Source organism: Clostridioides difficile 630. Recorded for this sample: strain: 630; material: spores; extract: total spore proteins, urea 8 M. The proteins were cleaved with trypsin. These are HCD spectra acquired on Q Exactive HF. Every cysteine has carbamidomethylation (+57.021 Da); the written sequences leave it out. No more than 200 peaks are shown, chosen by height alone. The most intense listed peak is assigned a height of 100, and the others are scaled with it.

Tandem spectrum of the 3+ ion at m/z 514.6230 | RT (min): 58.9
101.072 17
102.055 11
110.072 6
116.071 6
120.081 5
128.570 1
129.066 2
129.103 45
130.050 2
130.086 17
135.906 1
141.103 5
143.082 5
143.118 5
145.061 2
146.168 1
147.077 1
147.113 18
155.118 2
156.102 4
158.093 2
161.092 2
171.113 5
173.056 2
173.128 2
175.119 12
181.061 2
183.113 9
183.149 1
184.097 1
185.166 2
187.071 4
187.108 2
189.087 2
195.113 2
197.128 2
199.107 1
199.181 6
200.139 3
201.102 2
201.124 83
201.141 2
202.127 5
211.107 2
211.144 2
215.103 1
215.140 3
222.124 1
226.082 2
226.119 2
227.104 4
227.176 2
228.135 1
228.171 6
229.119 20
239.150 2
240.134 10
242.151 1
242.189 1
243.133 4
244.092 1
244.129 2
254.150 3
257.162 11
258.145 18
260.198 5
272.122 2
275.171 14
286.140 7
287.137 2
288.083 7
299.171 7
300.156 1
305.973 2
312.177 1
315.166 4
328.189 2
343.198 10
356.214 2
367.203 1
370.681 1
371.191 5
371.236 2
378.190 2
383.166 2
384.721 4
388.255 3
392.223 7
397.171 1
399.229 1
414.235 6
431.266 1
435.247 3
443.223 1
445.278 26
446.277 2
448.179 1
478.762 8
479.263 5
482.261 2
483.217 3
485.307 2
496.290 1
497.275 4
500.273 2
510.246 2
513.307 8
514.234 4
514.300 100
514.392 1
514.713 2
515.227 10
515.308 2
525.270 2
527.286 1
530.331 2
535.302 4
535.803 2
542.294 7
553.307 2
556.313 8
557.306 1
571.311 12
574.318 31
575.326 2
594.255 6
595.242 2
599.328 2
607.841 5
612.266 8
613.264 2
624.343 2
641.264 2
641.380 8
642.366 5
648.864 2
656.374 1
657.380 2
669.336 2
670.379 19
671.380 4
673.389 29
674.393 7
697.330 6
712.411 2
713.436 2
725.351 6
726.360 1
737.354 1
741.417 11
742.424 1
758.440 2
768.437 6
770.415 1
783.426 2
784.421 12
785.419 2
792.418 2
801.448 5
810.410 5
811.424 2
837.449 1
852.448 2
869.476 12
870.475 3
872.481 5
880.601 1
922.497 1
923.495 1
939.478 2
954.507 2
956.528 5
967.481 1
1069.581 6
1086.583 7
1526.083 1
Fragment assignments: 201.12 = a2, 129.10 = y1-18, 574.32 = y5, 673.39 = y6, 445.28 = y4, 229.12 = b2, 670.38 = b6, 147.11 = y1, 258.15 = y2-17, 130.09 = y1-17, 101.07 = imm Q, 275.17 = y2, 784.42 = y7-17, 869.48 = b8, 571.31 = b5, 102.06 = imm E, 741.42 = b7, 257.16 = y2-18, 343.20 = int(VKD), 556.31 = y5-18, 286.14 = int(DVA), 392.22 = y7-18^2+, 674.39 = y6 M+1, 1086.58 = y10, 299.17 = int(VAQ), 414.24 = int(KDVA), 228.17 = int(VK), 801.45 = y7, 607.84 = y11^2+, 171.11 = int(VA), 143.12 = int(VA-28), 202.13 = a2 M+1, 872.48 = y8, 187.07 = int(EG), 671.38 = b6 M+1, 200.14 = int(QV-28), 870.48 = b8 M+1, 435.25 = b8^2+, 388.26 = y3, 785.42 = y7-17 M+1, 852.45 = b8-17, 575.33 = y5 M+1, 446.28 = y4 M+1, 371.24 = y3-17, 657.38 = y12^2+, 599.33 = y11-17^2+, 187.11 = int(DV-28), 244.13 = int(KD), 648.86 = y12-17^2+, 553.31 = b5-18, 328.19 = b3, 211.11 = b2-18, 215.10 = int(DV), 742.42 = b7 M+1, 242.15 = int(IQ), 228.14 = int(QV), 300.16 = int(EGI)
Proposed peptide: DIVKDVAQVEGIQK (prob. 0.99)
PTMs: none
Calculated mass: 1540.8461 Da
Precursor error: +0.7 ppm
Intensity explained: 55%
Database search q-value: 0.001
Specificity: one end was not made by the enzyme